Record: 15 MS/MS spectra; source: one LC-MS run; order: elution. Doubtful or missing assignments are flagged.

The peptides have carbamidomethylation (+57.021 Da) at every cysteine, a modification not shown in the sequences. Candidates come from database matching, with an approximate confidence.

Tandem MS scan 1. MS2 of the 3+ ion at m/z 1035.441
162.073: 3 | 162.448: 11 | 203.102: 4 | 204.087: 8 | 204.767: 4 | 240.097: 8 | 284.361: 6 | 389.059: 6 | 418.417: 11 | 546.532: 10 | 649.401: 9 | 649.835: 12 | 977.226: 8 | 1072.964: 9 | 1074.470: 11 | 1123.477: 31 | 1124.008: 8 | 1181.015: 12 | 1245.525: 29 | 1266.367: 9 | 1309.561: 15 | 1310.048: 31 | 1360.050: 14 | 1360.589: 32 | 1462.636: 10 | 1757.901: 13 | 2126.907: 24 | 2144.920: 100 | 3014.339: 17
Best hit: EQQTGAEDTPGEEQDKGSSQNDQGDTAGPK [0.60] / something else [0.40]
Matched peaks:
b2-18 240.097
y21^2 1072.964
y22^2 1123.477
y23^2 1181.015
y24^2 1245.525
y26^2 1309.561
y21-18 2126.907
y21 2144.920

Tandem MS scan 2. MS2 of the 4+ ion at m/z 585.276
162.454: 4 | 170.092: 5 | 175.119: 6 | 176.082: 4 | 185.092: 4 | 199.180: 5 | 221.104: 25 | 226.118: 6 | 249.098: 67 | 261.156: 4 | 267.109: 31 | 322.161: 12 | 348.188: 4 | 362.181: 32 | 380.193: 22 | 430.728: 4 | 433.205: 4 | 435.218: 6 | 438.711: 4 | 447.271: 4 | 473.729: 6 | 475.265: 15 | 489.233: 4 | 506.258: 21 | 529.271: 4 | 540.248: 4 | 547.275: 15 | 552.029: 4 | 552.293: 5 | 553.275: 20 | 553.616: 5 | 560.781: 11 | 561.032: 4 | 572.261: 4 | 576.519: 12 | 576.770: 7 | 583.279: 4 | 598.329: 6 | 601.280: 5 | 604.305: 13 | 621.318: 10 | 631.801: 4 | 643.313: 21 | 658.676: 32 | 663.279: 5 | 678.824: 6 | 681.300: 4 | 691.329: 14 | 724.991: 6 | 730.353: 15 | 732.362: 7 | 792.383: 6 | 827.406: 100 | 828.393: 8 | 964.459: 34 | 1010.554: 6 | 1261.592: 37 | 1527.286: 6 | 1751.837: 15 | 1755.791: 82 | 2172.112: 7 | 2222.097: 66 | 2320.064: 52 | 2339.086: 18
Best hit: EHLLEQTKS[Phospho]LDHPSHASSNK [0.55] / EHLLEQT[Phospho]KSLDHPSHASSNK [0.45]
Too few site-determining ions to place the modification firmly.
Matched peaks for the leading candidate:
PS internal 185.092
b2-18 249.098
y2 261.156
b2 267.109
y6^2 322.161
y3 348.188
b3-18 362.181
b3 380.193
y4 435.218
y9-18^2 473.729
b4-18 475.265
y5-17 489.233
y5 506.258
y10^2 540.248
p-98^4 560.781
p-98^4 13C 561.032
b5-18 604.305
y6 643.313
y18^3 691.329
y7 730.353
b6-18 732.362
y8 827.406
y9 964.459
y12-98 1261.592

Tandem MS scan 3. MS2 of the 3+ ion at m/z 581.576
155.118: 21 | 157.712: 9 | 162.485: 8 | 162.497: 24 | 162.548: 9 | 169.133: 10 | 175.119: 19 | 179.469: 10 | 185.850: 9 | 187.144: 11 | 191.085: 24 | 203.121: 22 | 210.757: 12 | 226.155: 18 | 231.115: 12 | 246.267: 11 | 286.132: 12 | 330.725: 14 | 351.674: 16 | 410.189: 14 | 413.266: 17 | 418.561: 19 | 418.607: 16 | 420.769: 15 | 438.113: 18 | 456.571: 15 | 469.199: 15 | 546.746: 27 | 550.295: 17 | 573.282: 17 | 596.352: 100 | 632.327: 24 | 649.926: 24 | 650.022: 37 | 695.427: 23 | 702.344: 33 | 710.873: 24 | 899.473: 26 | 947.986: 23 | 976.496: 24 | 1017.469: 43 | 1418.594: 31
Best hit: SMS[Phospho]DPKPMSPTAEER [0.45] / S[Phospho]MSDPKPMSPTAEER [0.40]
Too few site-determining ions to place the modification firmly.
Matched peaks for the leading candidate:
y1 175.119
a2 191.085
y6^2 351.674
y10^2 573.282
y6 702.344
y9 1017.469

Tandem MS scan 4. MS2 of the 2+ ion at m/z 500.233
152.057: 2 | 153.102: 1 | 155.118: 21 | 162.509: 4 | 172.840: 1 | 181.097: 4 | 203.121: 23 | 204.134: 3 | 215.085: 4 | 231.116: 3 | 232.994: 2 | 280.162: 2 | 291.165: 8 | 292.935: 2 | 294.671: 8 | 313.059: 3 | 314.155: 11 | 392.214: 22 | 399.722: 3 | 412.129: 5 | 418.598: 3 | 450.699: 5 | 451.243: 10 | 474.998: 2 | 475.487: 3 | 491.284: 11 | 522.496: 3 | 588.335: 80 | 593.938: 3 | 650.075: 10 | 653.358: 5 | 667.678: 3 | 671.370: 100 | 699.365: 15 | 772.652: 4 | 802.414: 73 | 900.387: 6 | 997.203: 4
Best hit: VMT[Phospho]PVTSGK [0.99]
Matched peaks:
a2 203.121
y2 204.134
b2 231.116
y3 291.165
y6^2 294.671
MT[Phospho] internal 313.059
b3-98 314.155
y4 392.214
b3 412.129
y8^2 450.699
p-98^2 451.243
y5 491.284
y6 588.335
y7-98 671.370
y8-98 802.414
y8 900.387

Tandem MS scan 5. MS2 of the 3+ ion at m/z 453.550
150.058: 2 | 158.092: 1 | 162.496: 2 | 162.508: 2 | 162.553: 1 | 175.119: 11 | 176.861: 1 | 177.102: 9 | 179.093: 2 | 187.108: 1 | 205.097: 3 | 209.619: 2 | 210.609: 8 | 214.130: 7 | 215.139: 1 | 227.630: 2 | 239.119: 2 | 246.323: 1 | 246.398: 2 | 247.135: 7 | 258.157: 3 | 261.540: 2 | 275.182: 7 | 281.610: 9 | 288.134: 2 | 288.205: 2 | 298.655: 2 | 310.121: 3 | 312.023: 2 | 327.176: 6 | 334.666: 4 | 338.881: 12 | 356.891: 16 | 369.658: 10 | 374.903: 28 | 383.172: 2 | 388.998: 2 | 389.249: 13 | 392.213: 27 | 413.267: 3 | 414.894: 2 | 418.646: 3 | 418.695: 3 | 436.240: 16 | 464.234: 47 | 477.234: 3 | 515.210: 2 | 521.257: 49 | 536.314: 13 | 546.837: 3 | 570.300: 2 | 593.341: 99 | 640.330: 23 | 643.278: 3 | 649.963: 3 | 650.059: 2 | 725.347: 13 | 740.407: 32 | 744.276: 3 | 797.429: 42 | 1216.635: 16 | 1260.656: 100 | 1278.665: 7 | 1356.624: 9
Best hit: RTS[Phospho]HGFGFTLR [0.95]
Matched peaks:
y1-17 158.092
y1 175.119
GF-28 internal 177.102
GF internal 205.097
TL internal 215.139
b2 258.157
b4^2 281.610
y2 288.205
b5^2 310.121
b3-98 327.176
b6-98^2 334.666
y3 389.249
b4-98 464.234
b5-98 521.257
y4 536.314
y5 593.341
b7-98 725.347
y6 740.407
y7 797.429

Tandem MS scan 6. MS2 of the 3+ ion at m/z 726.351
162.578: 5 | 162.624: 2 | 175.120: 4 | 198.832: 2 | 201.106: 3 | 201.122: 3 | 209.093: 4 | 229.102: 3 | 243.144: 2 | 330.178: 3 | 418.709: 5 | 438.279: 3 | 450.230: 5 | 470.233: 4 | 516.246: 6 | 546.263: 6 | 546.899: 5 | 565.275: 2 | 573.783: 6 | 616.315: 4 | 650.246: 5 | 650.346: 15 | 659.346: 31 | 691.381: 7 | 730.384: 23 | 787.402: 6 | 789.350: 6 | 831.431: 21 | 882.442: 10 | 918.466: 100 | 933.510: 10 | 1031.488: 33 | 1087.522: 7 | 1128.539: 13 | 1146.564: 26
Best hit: NKPVS[Phospho]PTINPMSTALQNER [0.85] / NKPVSPT[Phospho]INPMSTALQNER [0.15]
Too few site-determining ions to place the modification firmly.
Matched peaks for the leading candidate:
y1 175.120
PM-28 internal 201.106
PM internal 229.102
b2 243.144
y5^2 330.178
b8-18^2 450.230
b9^2 516.246
y4 546.263
y10-17^2 565.275
y10^2 573.783
y5 659.346
y6 730.384
y7 831.431
y8 918.466
b9-98 933.510
b9 1031.488
b10 1128.539
y10 1146.564

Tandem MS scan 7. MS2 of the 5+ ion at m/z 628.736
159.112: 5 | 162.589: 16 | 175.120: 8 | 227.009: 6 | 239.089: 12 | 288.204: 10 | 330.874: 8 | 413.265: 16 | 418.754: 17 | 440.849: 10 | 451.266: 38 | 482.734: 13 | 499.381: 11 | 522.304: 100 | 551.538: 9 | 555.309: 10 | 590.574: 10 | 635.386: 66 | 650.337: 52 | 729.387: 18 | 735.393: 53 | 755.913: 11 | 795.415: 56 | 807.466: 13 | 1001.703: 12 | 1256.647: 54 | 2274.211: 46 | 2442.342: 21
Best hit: NSKPVHTTILNPHVHLIGEDAACIAYIR [0.90]
Matched peaks:
y1 175.120
y2 288.204
y3 451.266
y4 522.304
y5 635.386
y6 795.415
b21 2274.211

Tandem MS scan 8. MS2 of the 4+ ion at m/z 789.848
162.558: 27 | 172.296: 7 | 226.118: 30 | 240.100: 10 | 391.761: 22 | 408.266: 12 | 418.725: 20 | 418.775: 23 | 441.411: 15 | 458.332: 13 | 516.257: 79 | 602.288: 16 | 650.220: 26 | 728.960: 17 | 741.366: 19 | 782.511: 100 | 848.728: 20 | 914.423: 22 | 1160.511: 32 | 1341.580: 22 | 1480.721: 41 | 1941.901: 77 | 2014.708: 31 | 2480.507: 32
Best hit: KQQMPQMDEDS[Phospho]GGSDREDEMPQVVVLK [0.35] / KQQMPQMDEDSGGS[Phospho]DREDEMPQVVVLK [0.25] / something else [0.40]
Too few site-determining ions to place the modification firmly.
Matched peaks for the leading candidate:
y7^2 391.761
y4 458.332
b4 516.257
b6 741.366
y7 782.511

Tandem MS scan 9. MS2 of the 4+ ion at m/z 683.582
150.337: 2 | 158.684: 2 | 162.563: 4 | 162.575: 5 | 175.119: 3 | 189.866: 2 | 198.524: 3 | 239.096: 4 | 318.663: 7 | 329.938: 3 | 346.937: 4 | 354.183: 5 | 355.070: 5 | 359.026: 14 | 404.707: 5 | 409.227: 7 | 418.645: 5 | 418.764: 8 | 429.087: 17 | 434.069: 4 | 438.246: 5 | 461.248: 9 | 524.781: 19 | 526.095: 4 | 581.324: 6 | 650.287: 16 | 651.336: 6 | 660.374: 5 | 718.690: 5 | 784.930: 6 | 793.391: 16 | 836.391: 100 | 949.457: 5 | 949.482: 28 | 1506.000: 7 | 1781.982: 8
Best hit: ARVDHGAEIVIETLRLS[Phospho]GGTS[Phospho]PHR [0.35] / ARVDHGAEIVIET[Phospho]LRLSGGTS[Phospho]PHR [0.25] / ARVDHGAEIVIETLRLSGGT[Phospho]S[Phospho]PHR [0.20] / something else [0.20]
Too few site-determining ions to place the modification firmly.
Matched peaks for the leading candidate:
y1 175.119
b6^2 318.663
b7^2 354.183
y3 409.227
b10^2 524.781
b11^2 581.324
y14-98^2 793.391
b8 836.391
b9 949.482

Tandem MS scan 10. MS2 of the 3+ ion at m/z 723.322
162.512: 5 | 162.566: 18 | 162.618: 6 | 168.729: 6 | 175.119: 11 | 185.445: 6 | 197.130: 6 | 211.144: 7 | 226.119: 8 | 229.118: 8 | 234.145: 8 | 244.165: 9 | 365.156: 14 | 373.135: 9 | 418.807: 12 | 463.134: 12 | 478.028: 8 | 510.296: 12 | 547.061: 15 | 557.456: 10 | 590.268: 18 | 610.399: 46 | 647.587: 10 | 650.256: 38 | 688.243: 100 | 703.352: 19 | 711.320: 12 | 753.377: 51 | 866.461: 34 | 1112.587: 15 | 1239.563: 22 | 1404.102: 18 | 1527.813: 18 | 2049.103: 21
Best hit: S[Phospho]HSAPQIQEDEIDQYLSK [0.75] / SHS[Phospho]APQIQEDEIDQYLSK [0.15]
Too few site-determining ions to place the modification firmly.
Matched peaks for the leading candidate:
PQ internal 226.119
ID internal 229.118
y2 234.145
b4-98 365.156
QED internal 373.135
b4 463.134
y4 510.296
b6-98 590.268
b6 688.243
b7-98 703.352
y6 753.377
y7 866.461
y10 1239.563

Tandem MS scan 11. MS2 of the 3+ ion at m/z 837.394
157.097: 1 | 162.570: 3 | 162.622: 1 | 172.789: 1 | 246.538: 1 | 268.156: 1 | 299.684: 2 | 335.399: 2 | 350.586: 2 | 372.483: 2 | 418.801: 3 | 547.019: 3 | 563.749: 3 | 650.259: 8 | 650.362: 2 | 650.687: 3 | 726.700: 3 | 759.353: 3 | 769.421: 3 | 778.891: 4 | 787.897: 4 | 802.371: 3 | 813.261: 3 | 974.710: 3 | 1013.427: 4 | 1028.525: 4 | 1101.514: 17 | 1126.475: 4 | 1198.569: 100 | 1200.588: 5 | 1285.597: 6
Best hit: S[Phospho]LSKSDSDLLVSPPGEEETGLGGR [0.25] / SLSKS[Phospho]DSDLLVSPPGEEETGLGGR [0.25] / SLSKSDS[Phospho]DLLVSPPGEEETGLGGR [0.20] / SLS[Phospho]KSDSDLLVSPPGEEETGLGGR [0.20]
Too few site-determining ions to place the modification firmly.
Matched peaks for the leading candidate:
b10^2 563.749
b9 1013.427
b10-98 1028.525
y11 1101.514
y12 1198.569
y13 1285.597

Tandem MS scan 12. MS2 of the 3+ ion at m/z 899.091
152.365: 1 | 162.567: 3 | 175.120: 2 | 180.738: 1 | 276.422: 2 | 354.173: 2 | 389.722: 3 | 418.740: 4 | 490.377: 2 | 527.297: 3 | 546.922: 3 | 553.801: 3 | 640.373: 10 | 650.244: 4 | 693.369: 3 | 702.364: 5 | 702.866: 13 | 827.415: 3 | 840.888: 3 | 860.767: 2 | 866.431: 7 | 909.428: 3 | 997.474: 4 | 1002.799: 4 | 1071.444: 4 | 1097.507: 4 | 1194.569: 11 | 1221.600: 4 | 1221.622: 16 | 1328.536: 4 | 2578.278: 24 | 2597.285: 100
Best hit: RLQELHLTDDLS[Phospho]PTSCTICLSR [0.90]
Matched peaks:
y1 175.120
b4 527.297
b9^2 553.801
b5 640.373
b12-98^2 702.364
p-98^3 866.431
y7 909.428
y9 1097.507
y10 1194.569
b10 1221.622

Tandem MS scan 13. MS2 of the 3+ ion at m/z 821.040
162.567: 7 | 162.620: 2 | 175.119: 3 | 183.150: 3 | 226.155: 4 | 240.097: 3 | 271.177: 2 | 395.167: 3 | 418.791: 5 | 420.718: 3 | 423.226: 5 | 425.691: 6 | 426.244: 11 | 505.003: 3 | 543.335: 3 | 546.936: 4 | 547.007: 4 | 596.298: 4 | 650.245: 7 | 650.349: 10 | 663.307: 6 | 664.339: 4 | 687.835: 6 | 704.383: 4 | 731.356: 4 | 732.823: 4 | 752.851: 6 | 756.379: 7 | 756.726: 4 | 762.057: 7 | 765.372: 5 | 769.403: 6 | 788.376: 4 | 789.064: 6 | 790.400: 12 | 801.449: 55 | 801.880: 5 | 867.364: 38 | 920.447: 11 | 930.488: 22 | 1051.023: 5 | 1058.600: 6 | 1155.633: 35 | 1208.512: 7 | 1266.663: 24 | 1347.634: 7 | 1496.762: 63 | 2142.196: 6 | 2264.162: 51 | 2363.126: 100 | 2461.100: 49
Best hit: TVRS[Phospho]PYT[Phospho]PDEPKEPIWVMR [0.85] / T[Phospho]VRSPYT[Phospho]PDEPKEPIWVMR [0.10]
Too few site-determining ions to place the modification firmly.
Matched peaks for the leading candidate:
y1 175.119
PK internal 226.155
b4-98 426.244
y5 704.383
p-98^3 788.376
y13-98^2 790.400
y6 801.449
b7-98 867.364
y15-98^2 920.447
y7 930.488
y8 1058.600
y9 1155.633
b10-98 1208.512
y10-18 1266.663
y12 1496.762
p 2461.100

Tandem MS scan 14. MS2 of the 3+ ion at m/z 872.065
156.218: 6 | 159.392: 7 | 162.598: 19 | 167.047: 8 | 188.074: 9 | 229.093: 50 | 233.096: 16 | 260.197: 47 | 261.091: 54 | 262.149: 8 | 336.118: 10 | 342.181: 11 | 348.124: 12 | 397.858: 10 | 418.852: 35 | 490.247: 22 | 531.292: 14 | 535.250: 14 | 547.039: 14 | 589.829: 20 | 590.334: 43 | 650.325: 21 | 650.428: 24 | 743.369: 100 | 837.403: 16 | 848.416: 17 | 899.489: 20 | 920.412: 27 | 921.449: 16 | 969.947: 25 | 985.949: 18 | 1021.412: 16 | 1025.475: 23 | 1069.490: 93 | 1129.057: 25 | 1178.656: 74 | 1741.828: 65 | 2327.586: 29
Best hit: MESSIQVSMETDPLS[Phospho]PGRDVDIK [0.90]
Matched peaks:
a2 233.096
y2 260.197
b2 261.091
b3 348.124
y11-98^2 589.829
y8 899.489
y16^2 920.412
y17^2 969.947
y18-17^2 1025.475
y11-98 1178.656
y16-98 1741.828

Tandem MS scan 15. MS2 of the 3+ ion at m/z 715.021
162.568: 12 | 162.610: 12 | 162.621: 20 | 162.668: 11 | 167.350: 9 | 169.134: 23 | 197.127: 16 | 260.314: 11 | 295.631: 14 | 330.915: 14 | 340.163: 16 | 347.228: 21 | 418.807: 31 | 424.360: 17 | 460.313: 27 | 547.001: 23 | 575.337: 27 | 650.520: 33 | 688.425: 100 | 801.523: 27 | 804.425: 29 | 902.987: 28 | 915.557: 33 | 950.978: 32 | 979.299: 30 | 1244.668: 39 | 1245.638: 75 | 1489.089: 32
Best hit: GANPVFSKS[Phospho]MENLLDITVK [0.70] / GANPVFS[Phospho]KSMENLLDITVK [0.30]
Too few site-determining ions to place the modification firmly.
Matched peaks for the leading candidate:
PV-28 internal 169.134
PV internal 197.127
b4 340.163
y3 347.228
y4 460.313
y5 575.337
y6 688.425
y7 801.523
y8 915.557
y16^2 950.978
y11-98 1244.668

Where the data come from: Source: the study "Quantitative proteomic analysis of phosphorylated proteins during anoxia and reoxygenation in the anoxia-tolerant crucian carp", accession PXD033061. The origin of the sample is Carassius carassius. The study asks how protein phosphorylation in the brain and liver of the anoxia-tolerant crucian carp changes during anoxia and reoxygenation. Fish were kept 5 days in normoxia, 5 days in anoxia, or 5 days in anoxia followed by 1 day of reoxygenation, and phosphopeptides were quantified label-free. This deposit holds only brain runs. Sample details: material: brain; extract: phosphopeptides (TiO2 enrichment). The sample was digested using trypsin. MS used: Q Exactive.